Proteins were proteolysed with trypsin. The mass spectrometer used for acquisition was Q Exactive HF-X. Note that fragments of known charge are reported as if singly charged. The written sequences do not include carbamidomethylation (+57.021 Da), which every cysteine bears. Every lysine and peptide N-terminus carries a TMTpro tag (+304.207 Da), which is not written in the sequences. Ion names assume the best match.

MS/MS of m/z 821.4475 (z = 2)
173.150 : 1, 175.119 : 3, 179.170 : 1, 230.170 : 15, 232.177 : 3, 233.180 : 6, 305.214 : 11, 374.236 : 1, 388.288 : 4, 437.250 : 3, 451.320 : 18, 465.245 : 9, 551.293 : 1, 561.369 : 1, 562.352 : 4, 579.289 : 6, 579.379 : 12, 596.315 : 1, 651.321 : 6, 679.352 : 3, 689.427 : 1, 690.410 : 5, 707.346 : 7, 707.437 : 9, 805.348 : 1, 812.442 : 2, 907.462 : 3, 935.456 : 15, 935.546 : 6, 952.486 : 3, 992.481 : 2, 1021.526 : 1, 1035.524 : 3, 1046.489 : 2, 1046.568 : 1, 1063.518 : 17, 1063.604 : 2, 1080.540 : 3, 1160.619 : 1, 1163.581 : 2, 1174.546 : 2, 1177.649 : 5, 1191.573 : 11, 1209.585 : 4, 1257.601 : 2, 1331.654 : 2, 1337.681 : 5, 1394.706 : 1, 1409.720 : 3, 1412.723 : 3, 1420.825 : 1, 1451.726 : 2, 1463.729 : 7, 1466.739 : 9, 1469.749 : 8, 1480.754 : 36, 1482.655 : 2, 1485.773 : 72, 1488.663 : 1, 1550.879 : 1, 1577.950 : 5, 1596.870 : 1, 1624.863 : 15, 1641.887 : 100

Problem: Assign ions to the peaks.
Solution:
ion	m/z
tag ion	305.214
a1	437.250
y1	451.320
b1	465.245
a2	551.293
y2-H2O	561.369
y2-NH3	562.352
b2	579.289
y2	579.379
a3	679.352
y3-H2O	689.427
y3-NH3	690.410
b3	707.346
y3	707.437
b4-NH3	805.348
precursor-H2O^2+	812.442
a5	907.462
b5	935.456
y5	935.546
a6	1035.524
b6-NH3	1046.489
b6	1063.518
y6	1063.604
y7-NH3	1160.619
a7	1163.581
b7-NH3	1174.546
y7	1177.649
b7	1191.573
precursor	1641.887

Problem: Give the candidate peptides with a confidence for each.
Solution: CNQDLQQK (high, 99%)

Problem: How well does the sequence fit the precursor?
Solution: The calculated m/z comes out at 821.4473, for an error of +0.2 ppm.

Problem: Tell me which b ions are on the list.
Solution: b1, b2, b3, b5, b6 and b7.

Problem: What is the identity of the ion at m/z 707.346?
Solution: Ion: b3. m/z: 707.346. Corresponds to the first 3 residues (CNQ), charge 1+.